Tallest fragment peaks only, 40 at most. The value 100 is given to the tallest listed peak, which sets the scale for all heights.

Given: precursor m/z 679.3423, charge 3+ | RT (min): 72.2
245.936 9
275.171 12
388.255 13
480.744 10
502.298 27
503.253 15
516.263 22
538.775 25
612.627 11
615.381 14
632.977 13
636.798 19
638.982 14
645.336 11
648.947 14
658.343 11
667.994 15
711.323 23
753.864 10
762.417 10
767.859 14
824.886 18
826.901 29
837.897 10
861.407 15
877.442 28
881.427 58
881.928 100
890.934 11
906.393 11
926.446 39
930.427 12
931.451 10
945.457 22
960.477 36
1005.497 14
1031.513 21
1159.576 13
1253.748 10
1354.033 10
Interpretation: ALAQGGFTDVAQDM(+15.99)LNIQK (confidence 99%)
Mods: oxidation on M14
Precursor mass error: +0.3 ppm
Share of listed intensity explained: 55%
Backbone bonds with an ion: 13 of 18
Measured neutral mass: 2035.005 Da
Assignments: 275.171 = y2+, 388.255 = y3+, 502.298 = y4+, 503.253 = y8++, 538.775 = y9++, 615.381 = y5+, 645.336 = b7+, 762.417 = y6+, 826.901 = y15++, 861.407 = b9+, 877.442 = y7+, 881.928 = y16-H2O++, 890.934 = y16++, 926.446 = y17++, 960.477 = b10+, 1005.497 = y8+, 1031.513 = b11+, 1159.576 = b12+

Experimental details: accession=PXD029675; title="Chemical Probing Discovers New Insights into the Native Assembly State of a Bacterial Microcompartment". Species sampled: Salmonella enterica subsp. enterica serovar Typhimurium str. LT2. Conditions of this sample: strain: LT2; treatment: DSSO cross-linker. enzyme=trypsin. Run on Orbitrap Fusion Lumos, fragmented with CID.